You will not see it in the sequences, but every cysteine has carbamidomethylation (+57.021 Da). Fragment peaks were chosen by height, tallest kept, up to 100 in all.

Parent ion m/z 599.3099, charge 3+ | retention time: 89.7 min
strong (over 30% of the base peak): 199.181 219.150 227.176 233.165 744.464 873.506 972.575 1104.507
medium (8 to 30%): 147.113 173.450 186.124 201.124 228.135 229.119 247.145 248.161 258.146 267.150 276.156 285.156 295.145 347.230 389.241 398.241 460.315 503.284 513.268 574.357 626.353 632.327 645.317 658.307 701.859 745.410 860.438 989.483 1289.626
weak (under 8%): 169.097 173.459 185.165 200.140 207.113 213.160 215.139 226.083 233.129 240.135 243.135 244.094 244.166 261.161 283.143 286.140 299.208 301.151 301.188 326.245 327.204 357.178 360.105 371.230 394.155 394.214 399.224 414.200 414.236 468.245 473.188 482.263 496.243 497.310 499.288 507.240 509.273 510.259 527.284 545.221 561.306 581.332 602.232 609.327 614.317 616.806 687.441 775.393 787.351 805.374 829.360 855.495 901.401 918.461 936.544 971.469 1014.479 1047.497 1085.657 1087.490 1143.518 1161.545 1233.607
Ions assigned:
  147.113 y1
  276.156 y2
  389.241 y3
  503.284 y4
  632.327 y5
  745.410 y6
  860.438 y7
  989.483 y8
  1104.507 y9
  616.806 y10 2+
  1289.626 y11
  645.317 y11 2+
  701.859 y12 2+
  775.393 y13 2+
  247.145 b2
  394.214 b3
  258.146 y2-H2O
  371.230 y3-H2O
  614.317 y5-H2O
  971.469 y8-H2O
  1087.490 y9-NH3
  219.150 a2
  299.208 internal-LGK
  301.151 internal-GKD
  357.178 internal-IEN
  360.105 internal-DED
  414.236 internal-LGKD
  473.188 internal-DEDI
Potential peptides:
1) VFFLGKDEDIENLEK - 99%
PTMs: none
Molecular formula: C82H126N18O27
Calculated mass: 1794.9040 Da
Error: +2.2 ppm
Explained intensity: 34%
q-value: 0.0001
Source protein: Cof-like hydrolase (HMPREF0397_0693, D5RBV8)
Observed mass: 1794.908 Da
Residues the ladder does not order: V1-F2
Probably co-isolated: IIVEGINIVTK (2+), giving b2 227.176, y2 248.161, b3 326.245, y3 347.230, y4 460.315, y5 574.357, y6 687.441, y7 744.464, y8 873.506, y9 972.575, y10 1085.657

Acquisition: Sample organism: Fusobacterium nucleatum subsp. nucleatum ATCC 23726. Conditions of this sample: strain: ATCC 23726; material: cells; genome: NZ_CP028109.1. Proteins were subjected to digestion with trypsin. MS/MS on Orbitrap Fusion, fragmentation by HCD.